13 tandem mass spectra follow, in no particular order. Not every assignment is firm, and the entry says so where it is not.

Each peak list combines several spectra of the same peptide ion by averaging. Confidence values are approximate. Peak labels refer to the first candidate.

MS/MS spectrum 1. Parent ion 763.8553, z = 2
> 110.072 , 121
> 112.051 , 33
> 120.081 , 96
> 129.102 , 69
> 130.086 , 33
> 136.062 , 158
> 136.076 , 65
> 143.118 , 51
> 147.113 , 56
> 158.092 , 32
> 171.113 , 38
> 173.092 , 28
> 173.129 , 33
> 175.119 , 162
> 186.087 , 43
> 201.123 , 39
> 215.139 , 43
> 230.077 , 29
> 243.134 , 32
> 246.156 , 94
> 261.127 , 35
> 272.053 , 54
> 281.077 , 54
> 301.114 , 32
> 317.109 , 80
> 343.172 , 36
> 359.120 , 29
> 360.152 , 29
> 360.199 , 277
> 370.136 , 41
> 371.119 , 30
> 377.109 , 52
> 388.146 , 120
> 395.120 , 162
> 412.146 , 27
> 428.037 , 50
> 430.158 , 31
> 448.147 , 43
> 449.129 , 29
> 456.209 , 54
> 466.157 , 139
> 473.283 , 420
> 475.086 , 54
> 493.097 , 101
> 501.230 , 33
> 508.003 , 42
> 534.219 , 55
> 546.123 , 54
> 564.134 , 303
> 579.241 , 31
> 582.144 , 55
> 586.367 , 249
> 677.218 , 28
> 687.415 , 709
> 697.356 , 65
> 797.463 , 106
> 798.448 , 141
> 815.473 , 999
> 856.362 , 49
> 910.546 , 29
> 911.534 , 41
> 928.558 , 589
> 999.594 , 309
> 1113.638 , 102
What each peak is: 175.119 = y1 +R, 246.156 = y2 +A, 360.199 = y3 +N, 473.283 = y4 +I, 586.367 = y5 +I, 687.415 = y6 +T, 815.473 = y7 +Q, 928.558 = y8 +L, 999.594 = y9 +A, 1113.638 = y10 +N, 158.092 = y1-17, 343.172 = y3-17, 797.463 = y7-18, 798.448 = y7-17, 910.546 = y8-18, 911.534 = y8-17, 186.087 = int NA, 215.139 = int TI, 230.077 = int N(deam)N, 301.114 = int N(deam)NA
Peptide candidates:
1. MS(ph)N(deam)NALQTIINAR (confidence 0.95)
Explained intensity: 62%; Cleavages seen: 10 of 12; Protein: Cytosine deaminase (codA, P25524)

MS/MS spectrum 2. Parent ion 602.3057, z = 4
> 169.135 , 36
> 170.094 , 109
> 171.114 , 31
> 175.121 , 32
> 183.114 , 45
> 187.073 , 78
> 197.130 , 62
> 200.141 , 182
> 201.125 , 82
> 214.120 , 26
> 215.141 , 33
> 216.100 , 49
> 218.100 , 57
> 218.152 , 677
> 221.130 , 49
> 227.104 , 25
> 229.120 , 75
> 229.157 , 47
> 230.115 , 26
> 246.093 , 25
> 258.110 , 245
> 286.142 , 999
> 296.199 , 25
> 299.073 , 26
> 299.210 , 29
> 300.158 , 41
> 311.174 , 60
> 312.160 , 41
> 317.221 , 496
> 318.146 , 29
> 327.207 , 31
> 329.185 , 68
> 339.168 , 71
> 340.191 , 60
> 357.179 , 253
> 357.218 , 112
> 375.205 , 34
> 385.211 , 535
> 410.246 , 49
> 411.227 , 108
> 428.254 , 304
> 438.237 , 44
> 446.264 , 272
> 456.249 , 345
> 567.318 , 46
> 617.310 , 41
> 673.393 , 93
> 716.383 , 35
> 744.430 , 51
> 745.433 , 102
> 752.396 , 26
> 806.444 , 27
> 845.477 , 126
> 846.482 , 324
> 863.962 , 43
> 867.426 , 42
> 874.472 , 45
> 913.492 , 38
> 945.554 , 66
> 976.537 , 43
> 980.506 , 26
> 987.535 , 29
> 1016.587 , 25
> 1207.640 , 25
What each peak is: 752.396 = y6, 867.426 = y7 +D, 980.506 = y8 +L, 1207.640 = y10 +NL, 806.444 = y13^2 +YKI, 863.962 = y14^2 +D, 913.492 = y15^2 +V, 246.093 = b2 +NM, 218.100 = a2
Peptide candidates:
1. NMSTFVDYKINLLDKNDFTK (confidence 0.90)
Explained intensity: 4%; Cleavages seen: 8 of 19; Protein: Putative outer membrane porin protein NmpC (nmpC, P21420)

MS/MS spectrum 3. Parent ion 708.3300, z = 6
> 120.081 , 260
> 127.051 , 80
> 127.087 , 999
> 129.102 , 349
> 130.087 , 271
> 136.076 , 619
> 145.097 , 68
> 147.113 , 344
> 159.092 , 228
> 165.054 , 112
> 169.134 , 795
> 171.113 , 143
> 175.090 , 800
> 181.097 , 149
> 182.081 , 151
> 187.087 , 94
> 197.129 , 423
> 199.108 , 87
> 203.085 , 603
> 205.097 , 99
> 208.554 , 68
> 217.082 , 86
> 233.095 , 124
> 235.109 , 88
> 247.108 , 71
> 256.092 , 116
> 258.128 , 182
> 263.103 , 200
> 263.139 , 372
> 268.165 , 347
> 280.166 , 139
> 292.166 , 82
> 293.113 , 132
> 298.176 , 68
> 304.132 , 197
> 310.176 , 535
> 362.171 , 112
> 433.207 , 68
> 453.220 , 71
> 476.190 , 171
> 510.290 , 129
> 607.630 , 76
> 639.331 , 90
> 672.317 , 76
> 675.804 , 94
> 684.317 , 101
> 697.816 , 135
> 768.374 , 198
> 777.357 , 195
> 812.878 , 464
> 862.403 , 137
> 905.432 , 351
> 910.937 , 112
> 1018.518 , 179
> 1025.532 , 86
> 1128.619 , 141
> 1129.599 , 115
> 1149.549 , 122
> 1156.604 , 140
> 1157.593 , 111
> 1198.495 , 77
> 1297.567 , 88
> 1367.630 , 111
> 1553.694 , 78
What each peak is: 147.113 = y1 +K, 310.176 = y2 +Y, 510.290 = y4 +TV, 639.331 = y5 +E, 768.374 = y6 +E, 905.432 = y7 +H, 453.220 = y7^2, 1018.518 = y8 +L, 1367.630 = y10 +W(ox)M(ox), 684.317 = y10^2, 1553.694 = y11 +W, 777.357 = y11^2, 812.878 = y12^2 +A, 862.403 = y13^2 +V, 910.937 = y14^2 +P, 607.630 = y14^3, 129.102 = y1-18, 130.087 = y1-17, 292.166 = y2-18, 675.804 = y10-17^2, 268.165 = int PVA, 280.166 = int TPV-18, 298.176 = int TPV, 304.132 = int AMT, 120.081 = Imm-F, 136.076 = Imm-Y, 159.092 = Imm-W
Peptide candidates:
1. NESAKDMTC(cam)QEFIDLNPKAMTPVAWW(ox)M(ox)LHEETVYK (confidence 0.75)
2. NESAKDM(ox)TC(cam)QEFIDLNPKAM(ox)TPVAWWMLHEETVYK (confidence 0.05)
3. NESAKDMTC(cam)QEFIDLNPKAMTPVAW(ox)WM(ox)LHEETVYK (confidence 0.05)
Protein: Acid stress chaperone HdeB (hdeB, P0AET2)

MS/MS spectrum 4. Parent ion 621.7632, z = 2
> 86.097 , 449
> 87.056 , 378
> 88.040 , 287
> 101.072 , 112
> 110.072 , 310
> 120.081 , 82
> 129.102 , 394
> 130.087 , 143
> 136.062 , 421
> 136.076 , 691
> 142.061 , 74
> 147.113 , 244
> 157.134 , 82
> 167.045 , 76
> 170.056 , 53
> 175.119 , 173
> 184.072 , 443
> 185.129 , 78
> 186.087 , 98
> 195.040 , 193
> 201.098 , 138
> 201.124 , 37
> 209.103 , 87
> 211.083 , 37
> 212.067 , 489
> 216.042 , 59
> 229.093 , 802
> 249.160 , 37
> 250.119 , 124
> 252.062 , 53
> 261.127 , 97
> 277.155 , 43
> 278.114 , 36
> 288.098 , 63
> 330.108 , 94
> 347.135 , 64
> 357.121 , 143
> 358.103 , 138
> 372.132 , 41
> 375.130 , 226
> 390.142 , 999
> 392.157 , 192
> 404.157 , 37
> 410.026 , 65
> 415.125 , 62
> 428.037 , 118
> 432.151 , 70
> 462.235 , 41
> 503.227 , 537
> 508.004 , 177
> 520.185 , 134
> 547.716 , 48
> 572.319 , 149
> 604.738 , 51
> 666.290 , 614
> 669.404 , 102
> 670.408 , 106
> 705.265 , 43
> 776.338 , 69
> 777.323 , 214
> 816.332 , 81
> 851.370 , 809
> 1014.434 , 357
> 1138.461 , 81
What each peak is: 147.113 = y1 +K, 390.142 = y2 +Y(ph), 503.227 = y3 +L, 666.290 = y4 +Y, 851.370 = y6 +GQ, 1014.434 = y7 +Y, 229.093 = b2 +NN, 392.157 = b3 +Y, 129.102 = y1-18, 130.087 = y1-17, 372.132 = y2-18, 777.323 = y5-17, 211.083 = b2-18, 212.067 = b2-17, 375.130 = b3-17, 432.151 = b4-17, 87.056 = a1, 201.098 = a2, 186.087 = int GQ, 249.160 = int YL-28, 250.119 = int NY-28, 277.155 = int YL, 278.114 = int NY, 357.121 = int LY(ph), 462.235 = int GQYL, 520.185 = int YLY(ph), 86.097 = Imm-L/I, 101.072 = Imm-Q, 136.076 = Imm-Y, 216.042 = Imm-Y(ph)
Peptide candidates:
1. NNYGQYLY(ph)K (confidence 0.99)
Explained intensity: 68%; Cleavages seen: 6 of 8; Protein: Glucose-1-phosphate thymidylyltransferase 1 (rfbA, P37744)

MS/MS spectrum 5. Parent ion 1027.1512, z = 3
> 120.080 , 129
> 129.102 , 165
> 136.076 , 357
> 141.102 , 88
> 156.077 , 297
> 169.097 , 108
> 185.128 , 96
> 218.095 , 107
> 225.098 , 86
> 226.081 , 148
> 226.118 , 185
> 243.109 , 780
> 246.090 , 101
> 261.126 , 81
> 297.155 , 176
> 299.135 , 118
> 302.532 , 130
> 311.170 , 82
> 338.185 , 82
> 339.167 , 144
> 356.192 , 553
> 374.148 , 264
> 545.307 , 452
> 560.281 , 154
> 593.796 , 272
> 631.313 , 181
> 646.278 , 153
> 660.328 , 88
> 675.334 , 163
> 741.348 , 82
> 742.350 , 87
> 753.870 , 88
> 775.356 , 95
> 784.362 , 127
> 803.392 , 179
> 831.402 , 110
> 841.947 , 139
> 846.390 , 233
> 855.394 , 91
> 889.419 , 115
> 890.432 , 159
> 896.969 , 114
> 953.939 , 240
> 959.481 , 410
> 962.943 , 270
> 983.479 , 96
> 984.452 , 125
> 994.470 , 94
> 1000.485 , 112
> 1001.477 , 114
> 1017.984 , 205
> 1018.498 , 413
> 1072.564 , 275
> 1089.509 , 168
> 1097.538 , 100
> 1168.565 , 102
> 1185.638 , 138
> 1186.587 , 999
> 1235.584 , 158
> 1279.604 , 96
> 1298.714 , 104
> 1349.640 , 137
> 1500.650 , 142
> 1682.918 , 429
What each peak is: 156.077 = y1 +H, 560.281 = y5, 631.313 = y6 +A, 803.392 = y8 +TA, 890.432 = y9 +S, 1018.498 = y11 +GA, 1089.509 = y12 +A, 1186.587 = y13 +P, 593.796 = y13^2, 1349.640 = y14 +Y, 675.334 = y14^2, 243.109 = b2 +NQ, 356.192 = b3 +L, 1001.477 = b9, 1000.485 = y11-18, 1168.565 = y13-18, 225.098 = b2-18, 226.081 = b2-17, 338.185 = b3-18, 339.167 = b3-17, 784.362 = b7-17, 855.394 = b8-17, 984.452 = b9-17, 1097.538 = b10-17, 141.102 = int PA-28, 169.097 = int PA, 226.118 = int PAG, 261.126 = int YP, 297.155 = int PAGA, 299.135 = int PSN, 646.278 = int PSNFAE, 120.080 = Imm-F, 136.076 = Imm-Y
Peptide candidates:
1. NQLPSNFAELNN(deam)TGSAAYPAGASTAAGFLSH (confidence 0.45)
2. NQLPSNFAELN(deam)NTGSAAYPAGASTAAGFLSH (confidence 0.30)
3. N(deam)QLPSNFAELNNTGSAAYPAGASTAAGFLSH (confidence 0.10)

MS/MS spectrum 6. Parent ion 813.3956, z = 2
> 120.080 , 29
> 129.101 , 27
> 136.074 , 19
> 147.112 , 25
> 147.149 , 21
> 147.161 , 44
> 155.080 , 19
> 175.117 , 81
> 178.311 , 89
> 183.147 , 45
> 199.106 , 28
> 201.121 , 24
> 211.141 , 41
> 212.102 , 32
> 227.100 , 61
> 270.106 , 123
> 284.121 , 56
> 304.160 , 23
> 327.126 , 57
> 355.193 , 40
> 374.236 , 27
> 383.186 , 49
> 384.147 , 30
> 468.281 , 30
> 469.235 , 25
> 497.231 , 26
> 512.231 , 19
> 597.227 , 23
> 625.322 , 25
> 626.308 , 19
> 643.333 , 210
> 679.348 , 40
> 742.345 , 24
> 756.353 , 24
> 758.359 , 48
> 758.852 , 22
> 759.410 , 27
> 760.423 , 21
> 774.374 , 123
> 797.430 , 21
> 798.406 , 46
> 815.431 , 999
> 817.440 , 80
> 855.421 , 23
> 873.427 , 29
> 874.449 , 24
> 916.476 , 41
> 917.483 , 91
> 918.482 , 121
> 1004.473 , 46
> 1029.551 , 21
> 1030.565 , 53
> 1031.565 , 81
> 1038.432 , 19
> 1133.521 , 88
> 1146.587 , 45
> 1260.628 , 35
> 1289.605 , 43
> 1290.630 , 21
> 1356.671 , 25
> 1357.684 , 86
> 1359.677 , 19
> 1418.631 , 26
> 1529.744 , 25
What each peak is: 175.117 = y1 +R, 304.160 = y2 +E, 815.431 = y7, 916.476 = y8 +T, 1029.551 = y9 +L, 1356.671 = y12 +PN(deam)D, 155.080 = b2 +PG, 270.106 = b3 +D, 797.430 = y7-18, 798.406 = y7-17, 756.353 = y14-17^2
Peptide candidates:
1. PGDPN(deam)DLTGPLLMER (confidence 0.99)
Explained intensity: 37%; Cleavages seen: 7 of 14; Protein: Thioredoxin reductase (trxB, P0A9P4)

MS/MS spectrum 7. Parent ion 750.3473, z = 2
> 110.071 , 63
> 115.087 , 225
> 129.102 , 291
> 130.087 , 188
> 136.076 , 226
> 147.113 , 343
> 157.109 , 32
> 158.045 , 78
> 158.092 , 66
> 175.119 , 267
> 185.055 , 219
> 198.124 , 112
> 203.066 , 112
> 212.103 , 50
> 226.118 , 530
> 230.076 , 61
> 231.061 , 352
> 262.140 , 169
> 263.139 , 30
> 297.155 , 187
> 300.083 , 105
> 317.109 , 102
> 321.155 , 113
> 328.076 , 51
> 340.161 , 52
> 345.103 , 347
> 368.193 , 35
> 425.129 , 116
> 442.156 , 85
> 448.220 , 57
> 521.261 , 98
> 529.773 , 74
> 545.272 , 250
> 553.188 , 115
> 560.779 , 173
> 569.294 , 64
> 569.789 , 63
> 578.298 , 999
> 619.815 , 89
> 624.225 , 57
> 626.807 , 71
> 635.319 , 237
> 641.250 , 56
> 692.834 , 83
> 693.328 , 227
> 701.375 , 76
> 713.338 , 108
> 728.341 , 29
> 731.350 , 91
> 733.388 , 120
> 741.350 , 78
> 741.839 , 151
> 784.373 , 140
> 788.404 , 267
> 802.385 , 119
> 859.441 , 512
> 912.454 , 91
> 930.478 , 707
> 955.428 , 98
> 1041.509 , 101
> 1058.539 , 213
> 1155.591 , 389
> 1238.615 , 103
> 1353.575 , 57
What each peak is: 147.113 = y1 +K, 262.140 = y2 +D, 448.220 = y3 +W, 545.272 = y4 +P, 701.375 = y5 +R, 788.404 = y6 +S, 859.441 = y7 +A, 930.478 = y8 +A, 1058.539 = y9 +Q, 529.773 = y9^2, 1155.591 = y10 +P, 578.298 = y10^2, 635.319 = y11^2 +N, 692.834 = y12^2 +D, 231.061 = b2 +N(deam)D, 345.103 = b3 +N, 442.156 = b4 +P, 641.250 = b6 +QA, 955.428 = b9 +ASR, 1353.575 = b12 +PWD, 129.102 = y1-18, 130.087 = y1-17, 1041.509 = y9-17, 521.261 = y9-17^2, 569.294 = y10-18^2, 569.789 = y10-17^2, 626.807 = y11-17^2, 328.076 = b3-17, 425.129 = b4-17, 553.188 = b5-17, 624.225 = b6-17, 203.066 = a2, 317.109 = a3, 741.839 = prec-17^2, 198.124 = int PQ-28, 212.103 = int NP, 226.118 = int PQ, 230.076 = int DN, 297.155 = int PQA, 340.161 = int NPQ, 368.193 = int PQAA, 263.139 = y2 M+1
Peptide candidates:
1. N(deam)DNPQAASRPWDK (confidence 0.98)
Explained intensity: 74%; Cleavages seen: 12 of 12; Protein: 3-oxoacyl-[acyl-carrier-protein] synthase 2 (fabF, P0AAI5)

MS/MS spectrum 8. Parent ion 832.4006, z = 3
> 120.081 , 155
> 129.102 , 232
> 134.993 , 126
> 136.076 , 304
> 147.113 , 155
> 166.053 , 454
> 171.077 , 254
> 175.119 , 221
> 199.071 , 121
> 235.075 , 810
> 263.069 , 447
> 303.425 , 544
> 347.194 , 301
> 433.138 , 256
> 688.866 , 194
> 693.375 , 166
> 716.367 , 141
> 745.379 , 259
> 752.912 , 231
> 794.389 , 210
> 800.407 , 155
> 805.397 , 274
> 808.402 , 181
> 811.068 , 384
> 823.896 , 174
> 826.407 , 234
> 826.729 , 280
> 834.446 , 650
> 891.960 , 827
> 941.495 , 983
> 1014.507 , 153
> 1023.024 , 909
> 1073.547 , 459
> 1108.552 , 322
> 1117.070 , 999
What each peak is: 175.119 = y1 +R, 693.375 = y5, 347.194 = y5^2, 808.402 = y6 +D, 688.866 = y11^2, 752.912 = y12^2 +K, 834.446 = y13^2 +Y, 891.960 = y14^2 +D, 941.495 = y15^2 +V, 1023.024 = y16^2 +Y, 1073.547 = y17^2 +T, 1117.070 = y18^2 +S, 263.069 = b2 +N(deam)M(ox), 1014.507 = y16-17^2, 1108.552 = y18-17^2, 199.071 = b2-64, 433.138 = b4-18, 235.075 = a2, 811.068 = prec-64^3, 826.729 = prec-17^3, 120.081 = Imm-F, 136.076 = Imm-Y
Peptide candidates:
1. N(deam)M(ox)STYVDYKINLLDDNRFTR (confidence 0.99)
Explained intensity: 74%; Cleavages seen: 11 of 19

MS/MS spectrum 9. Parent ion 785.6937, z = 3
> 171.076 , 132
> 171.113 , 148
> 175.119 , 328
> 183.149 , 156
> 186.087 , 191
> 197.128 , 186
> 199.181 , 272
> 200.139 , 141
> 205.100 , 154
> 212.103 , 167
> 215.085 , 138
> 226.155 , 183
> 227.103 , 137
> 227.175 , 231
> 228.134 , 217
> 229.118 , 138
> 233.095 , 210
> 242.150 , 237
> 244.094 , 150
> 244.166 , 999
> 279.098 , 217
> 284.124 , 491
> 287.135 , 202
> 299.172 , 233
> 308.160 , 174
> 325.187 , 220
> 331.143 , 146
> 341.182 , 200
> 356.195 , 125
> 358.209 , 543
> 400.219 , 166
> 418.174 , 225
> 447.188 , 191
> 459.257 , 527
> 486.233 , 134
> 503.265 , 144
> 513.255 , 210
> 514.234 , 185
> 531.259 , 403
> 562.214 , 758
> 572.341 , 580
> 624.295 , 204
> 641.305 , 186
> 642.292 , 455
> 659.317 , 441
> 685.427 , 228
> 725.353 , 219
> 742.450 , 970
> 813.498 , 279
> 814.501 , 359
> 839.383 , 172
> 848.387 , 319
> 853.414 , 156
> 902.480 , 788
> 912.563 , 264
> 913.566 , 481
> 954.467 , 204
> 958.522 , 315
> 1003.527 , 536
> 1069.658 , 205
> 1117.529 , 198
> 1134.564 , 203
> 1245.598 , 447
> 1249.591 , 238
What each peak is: 244.166 = y2 +PK, 358.209 = y3 +N, 459.257 = y4 +T, 572.341 = y5 +L, 685.427 = y6 +L, 742.450 = y7 +G, 902.480 = y8 +C(cam), 1003.527 = y9 +T, 1134.564 = y10 +M, 1249.591 = y11 +D, 848.387 = y15^2, 233.095 = b2 +MT, 226.155 = y2-18, 341.182 = y3-17, 1117.529 = y10-17, 839.383 = y15-18^2, 215.085 = b2-18, 514.234 = b5-18, 642.292 = b6-18, 205.100 = a2, 171.113 = int GL, 199.181 = int LL-28, 212.103 = int NP, 227.175 = int LL, 229.118 = int N(deam)L, 242.150 = int LQ, 279.098 = int YD, 284.124 = int PGE, 331.143 = int C(cam)GL, 447.188 = int PGEY, 562.214 = int PGEYD
Peptide candidates:
1. MTAN(deam)LQPGEYDMTC(cam)GLLTNPK (confidence 0.55)
2. MTANLQ(deam)PGEYDMTC(cam)GLLTNPK (confidence 0.45)
Protein: Iron uptake system component EfeO (efeO, P0AB24)

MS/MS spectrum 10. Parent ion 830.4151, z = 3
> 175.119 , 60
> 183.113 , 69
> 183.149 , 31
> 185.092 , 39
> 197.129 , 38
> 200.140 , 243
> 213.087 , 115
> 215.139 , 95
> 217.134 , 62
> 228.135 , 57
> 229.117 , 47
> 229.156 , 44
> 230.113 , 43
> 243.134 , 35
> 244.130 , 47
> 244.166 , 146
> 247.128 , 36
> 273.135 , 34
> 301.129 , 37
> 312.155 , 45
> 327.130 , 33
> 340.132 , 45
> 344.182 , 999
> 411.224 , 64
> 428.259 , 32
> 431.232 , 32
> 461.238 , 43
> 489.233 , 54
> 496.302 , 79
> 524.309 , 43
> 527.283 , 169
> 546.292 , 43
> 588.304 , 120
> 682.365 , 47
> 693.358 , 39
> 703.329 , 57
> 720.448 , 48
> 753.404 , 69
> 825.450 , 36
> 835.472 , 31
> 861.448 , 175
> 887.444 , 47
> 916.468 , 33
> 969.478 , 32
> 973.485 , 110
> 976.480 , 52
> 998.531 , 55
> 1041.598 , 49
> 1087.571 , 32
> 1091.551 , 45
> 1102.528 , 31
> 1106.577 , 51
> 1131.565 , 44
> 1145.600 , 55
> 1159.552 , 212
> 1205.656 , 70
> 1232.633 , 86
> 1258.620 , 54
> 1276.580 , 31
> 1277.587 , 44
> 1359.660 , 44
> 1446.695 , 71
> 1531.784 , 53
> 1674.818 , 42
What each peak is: 175.119 = y1 +R, 496.302 = y4 +HLA, 682.365 = y6 +AD, 753.404 = y7 +A, 916.468 = y8 +Y, 973.485 = y9 +G, 1102.528 = y10 +E, 1159.552 = y11 +G, 1258.620 = y12 +V, 1359.660 = y13 +T, 1446.695 = y14 +S, 1674.818 = y16 +DL, 887.444 = y17^2 +V, 1131.565 = y21^2, 228.135 = b2 +NL, 200.140 = a2, 489.233 = int PDLY, 588.304 = int PDLYV, 703.329 = int PDLYVD
Peptide candidates:
1. NLPDLYVDLSTVGEGYAADHLAR (confidence 0.99)
Explained intensity: 30%; Cleavages seen: 14 of 22

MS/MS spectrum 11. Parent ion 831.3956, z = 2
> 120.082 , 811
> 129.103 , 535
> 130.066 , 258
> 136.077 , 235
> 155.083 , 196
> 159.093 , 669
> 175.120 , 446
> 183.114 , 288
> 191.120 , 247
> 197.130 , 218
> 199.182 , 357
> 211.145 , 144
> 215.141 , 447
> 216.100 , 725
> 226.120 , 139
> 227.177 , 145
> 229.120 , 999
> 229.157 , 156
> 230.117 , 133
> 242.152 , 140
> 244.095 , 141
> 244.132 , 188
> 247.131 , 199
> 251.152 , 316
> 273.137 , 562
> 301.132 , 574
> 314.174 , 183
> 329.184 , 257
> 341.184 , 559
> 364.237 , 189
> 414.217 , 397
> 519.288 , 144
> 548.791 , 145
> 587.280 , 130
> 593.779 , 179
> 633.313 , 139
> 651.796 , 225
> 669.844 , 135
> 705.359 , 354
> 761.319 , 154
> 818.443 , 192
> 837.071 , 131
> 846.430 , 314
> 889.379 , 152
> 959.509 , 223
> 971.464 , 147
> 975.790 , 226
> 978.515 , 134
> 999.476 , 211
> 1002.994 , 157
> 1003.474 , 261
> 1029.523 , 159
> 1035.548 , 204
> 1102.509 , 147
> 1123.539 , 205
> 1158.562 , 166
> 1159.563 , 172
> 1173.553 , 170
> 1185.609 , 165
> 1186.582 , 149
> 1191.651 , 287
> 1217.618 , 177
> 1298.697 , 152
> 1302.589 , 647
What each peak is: 247.131 = y2 +EV, 301.132 = b2 +NW, 414.217 = b3 +L, 971.464 = b8, 1102.509 = b9 +M, 1173.553 = b10 +A, 587.280 = b10^2, 1302.589 = b11 +E, 651.796 = b11^2, 229.120 = y2-18, 273.137 = a2, 314.174 = int AEI, 159.093 = Imm-W
Peptide candidates:
1. NWLQEKGDMAEIEV (confidence 0.99)
Explained intensity: 29%; Cleavages seen: 7 of 13; Protein: DNA topoisomerase 4 subunit B (parE, P20083)

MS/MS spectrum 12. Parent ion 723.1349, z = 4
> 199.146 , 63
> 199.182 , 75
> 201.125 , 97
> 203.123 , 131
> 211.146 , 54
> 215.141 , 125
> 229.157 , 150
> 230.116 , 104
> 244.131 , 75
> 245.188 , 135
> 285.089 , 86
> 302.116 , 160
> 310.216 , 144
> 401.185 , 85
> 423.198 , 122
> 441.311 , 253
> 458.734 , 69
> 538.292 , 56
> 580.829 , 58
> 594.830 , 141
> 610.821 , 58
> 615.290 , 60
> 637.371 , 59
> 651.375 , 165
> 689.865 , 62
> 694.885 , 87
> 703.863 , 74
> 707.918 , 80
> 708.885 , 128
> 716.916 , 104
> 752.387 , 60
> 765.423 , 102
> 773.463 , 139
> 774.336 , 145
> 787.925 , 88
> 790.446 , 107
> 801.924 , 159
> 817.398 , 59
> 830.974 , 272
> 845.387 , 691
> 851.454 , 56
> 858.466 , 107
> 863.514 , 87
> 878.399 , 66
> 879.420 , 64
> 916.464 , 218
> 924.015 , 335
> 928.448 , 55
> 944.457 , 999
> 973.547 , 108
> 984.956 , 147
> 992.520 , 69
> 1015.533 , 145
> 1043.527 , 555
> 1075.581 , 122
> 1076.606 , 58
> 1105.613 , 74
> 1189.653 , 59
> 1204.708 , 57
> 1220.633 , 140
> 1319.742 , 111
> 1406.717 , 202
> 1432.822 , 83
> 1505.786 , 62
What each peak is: 245.188 = y2 +LL, 441.311 = y4 +PV, 863.514 = y7 +REH, 1204.708 = y10 +EVI, 1319.742 = y11 +D, 1432.822 = y12 +L, 716.916 = y12^2, 773.463 = y13^2 +I, 830.974 = y14^2 +D, 924.015 = y15^2 +W, 973.547 = y16^2 +V, 845.387 = b7, 423.198 = b7^2, 944.457 = b8 +V, 1043.527 = b9 +V, 651.375 = y11-18^2, 707.918 = y12-18^2, 203.123 = a2, 817.398 = a7, 916.464 = a8, 1015.533 = a9, 199.146 = int VV, 302.116 = int WD, 310.216 = int PVL, 401.185 = int VWD
Peptide candidates:
1. MVEREEAVVWDILDEVIREHPVLL (confidence 0.99)
Explained intensity: 60%; Cleavages seen: 11 of 23; Protein: DNA-directed RNA polymerase subunit beta' (rpoC, P0A8T7)

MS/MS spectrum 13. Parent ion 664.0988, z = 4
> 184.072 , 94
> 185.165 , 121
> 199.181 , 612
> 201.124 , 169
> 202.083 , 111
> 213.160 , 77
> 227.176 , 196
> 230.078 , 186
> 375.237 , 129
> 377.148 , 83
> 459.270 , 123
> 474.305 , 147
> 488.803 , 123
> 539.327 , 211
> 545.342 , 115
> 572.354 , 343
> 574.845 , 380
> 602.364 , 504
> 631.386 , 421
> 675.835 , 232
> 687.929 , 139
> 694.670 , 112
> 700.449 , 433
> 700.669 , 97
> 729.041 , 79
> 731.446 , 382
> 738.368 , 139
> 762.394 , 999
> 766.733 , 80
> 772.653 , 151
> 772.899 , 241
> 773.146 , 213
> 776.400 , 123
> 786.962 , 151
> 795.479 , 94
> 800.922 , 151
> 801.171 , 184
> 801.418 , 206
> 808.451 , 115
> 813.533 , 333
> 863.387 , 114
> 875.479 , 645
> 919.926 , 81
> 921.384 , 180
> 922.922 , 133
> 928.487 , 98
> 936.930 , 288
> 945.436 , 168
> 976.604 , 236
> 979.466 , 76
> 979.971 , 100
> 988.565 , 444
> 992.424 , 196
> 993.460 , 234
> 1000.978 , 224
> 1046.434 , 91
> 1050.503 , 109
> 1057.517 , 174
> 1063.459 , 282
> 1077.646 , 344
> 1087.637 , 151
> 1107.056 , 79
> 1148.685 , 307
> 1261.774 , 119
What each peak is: 459.270 = y4, 572.354 = y5 +L, 700.449 = y6 +K, 813.533 = y7 +I, 976.604 = y8 +Y, 488.803 = y8^2, 1077.646 = y9 +T, 539.327 = y9^2, 1148.685 = y10 +A, 574.845 = y10^2, 1261.774 = y11 +L, 631.386 = y11^2, 687.929 = y12^2 +L, 731.446 = y13^2 +S, 230.078 = b2 +ND, 377.148 = b3 +F, 921.384 = b7, 992.424 = b8 +A, 1063.459 = b9 +A, 786.962 = y14-18^2, 1046.434 = b9-17, 202.083 = a2
Peptide candidates:
1. NDFSRWDAAQ(deam)SLLATYIKLNVAR (confidence 0.90)
2. N(deam)DFSRWDAAQSLLATYIKLNVAR (confidence 0.05)
Explained intensity: 38%; Cleavages seen: 15 of 22; Protein: Aminopeptidase N (pepN, P04825)

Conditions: Origin (species): Escherichia coli. These are HCD spectra.